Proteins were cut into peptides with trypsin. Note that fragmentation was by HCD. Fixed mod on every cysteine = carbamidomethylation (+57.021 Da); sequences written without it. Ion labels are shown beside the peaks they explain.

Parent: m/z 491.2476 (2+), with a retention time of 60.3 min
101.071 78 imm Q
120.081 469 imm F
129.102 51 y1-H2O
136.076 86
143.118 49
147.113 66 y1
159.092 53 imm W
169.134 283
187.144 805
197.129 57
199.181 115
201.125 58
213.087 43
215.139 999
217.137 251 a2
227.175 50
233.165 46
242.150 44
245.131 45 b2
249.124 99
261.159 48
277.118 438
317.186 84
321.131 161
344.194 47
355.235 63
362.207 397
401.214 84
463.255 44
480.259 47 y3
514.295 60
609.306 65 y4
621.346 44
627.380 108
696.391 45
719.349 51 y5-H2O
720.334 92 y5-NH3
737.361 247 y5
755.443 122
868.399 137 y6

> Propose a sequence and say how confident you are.
LMQEWFK
Certainty: 99%